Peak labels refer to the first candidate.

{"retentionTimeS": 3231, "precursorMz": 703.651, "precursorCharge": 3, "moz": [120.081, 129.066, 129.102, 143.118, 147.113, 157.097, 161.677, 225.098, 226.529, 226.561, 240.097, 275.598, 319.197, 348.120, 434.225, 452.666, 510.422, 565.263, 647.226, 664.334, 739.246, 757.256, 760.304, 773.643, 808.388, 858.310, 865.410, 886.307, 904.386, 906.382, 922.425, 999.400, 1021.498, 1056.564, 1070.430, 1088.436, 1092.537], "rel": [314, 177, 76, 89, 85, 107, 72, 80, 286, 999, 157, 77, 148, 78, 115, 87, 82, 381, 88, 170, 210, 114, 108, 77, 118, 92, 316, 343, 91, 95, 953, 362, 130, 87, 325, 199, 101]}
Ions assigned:
y10: 922.425
y5: 565.263
b8-18: 999.400
b7-18: 886.307
b9-18: 1070.430
y9: 865.410
Imm-F: 120.081
b6-18: 739.246
b9: 1088.436
y6: 664.334
b2-18: 240.097
y3: 319.197
y11: 1021.498
y8: 808.388
y4: 434.225
b6: 757.256
internal-VG: 157.097
y12: 1092.537
b7(2+): 452.666
y1: 147.113
internal-SH: 225.098
internal-MDT: 348.120
y1-18: 129.102
Peptide call: EQDC[+57.0215]SHFLAVGGGSVMDTAK - 99%
Molecular formula: C87H137N25O32S2
Backbone bonds with an ion: 12 of 19
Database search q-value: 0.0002
Measured neutral mass: 2107.931 Da

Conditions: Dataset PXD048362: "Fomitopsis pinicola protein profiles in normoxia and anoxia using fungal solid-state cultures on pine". Organism: Fomitopsis pinicola. The protease here was trypsin. Data were collected on Orbitrap Exploris 480.